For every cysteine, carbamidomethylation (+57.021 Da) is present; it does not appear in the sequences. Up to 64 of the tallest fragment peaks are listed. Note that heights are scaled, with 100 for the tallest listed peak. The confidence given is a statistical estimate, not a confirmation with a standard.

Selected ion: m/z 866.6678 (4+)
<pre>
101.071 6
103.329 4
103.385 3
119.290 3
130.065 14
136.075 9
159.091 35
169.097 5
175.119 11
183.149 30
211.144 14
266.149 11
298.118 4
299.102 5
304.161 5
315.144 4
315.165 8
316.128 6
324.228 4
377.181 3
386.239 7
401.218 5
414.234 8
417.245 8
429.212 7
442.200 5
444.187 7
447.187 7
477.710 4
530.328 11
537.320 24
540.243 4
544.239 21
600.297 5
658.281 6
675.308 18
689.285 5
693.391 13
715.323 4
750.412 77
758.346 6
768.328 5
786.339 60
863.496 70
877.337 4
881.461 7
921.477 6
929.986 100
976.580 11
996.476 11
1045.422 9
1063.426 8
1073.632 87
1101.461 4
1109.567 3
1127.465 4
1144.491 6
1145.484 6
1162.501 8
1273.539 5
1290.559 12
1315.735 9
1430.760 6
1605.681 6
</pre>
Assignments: y1 at 175.119, y2 at 304.161, y3 at 417.245, y4 at 530.328, y5 at 693.391, y6 at 750.412, y7 at 863.496, y8 at 976.580, y9 at 1073.632, y9++ at 537.320, y12 at 1315.735, y13 at 1430.760, y16++ at 881.461, y17++ at 929.986, b3 at 315.165, b4 at 414.234, b6 at 600.297, b7 at 715.323, b10 at 1063.426, b11 at 1162.501, b12 at 1290.559, b14 at 1605.681, y17-NH3++ at 921.477, b10-H2O at 1045.422, b11-H2O at 1144.491, b11-NH3 at 1145.484, b12-NH3 at 1273.539, a4 at 386.239, internal PA at 169.097, internal PI-CO at 183.149, internal PI at 211.144, internal PPA at 266.149, internal WE-H2O at 298.118, internal QW at 315.144, internal WE at 316.128, internal PIL at 324.228, internal PPAY at 429.212, internal QWE at 444.187, internal PAYD at 447.187, internal PPAYD at 544.239, immonium Q at 101.071, immonium Y at 136.075, immonium W at 159.091
Top hit: ISNVGEDSCTVQWEPPAYDGGQPILGYILER
Confidence in the match: confident
Alternative assignments: n/a
Calculated mass: 3462.6402 Da
Bonds covered: 20 of 30
Source protein: Myosin-binding protein C, cardiac-type (MYBPC3, Q14896)
Location: 780-810

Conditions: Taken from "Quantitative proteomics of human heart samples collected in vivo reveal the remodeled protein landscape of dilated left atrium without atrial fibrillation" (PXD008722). Sampled organism(s): Homo sapiens. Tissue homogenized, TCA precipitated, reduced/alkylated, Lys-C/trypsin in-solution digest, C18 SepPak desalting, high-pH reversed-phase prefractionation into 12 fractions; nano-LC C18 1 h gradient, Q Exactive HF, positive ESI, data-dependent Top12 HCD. Sample details: material: right atrium biopsy; clinical group: mitral valve regurgitation; fraction: 11. Digestion: trypsin. Fragmentation mode: HCD.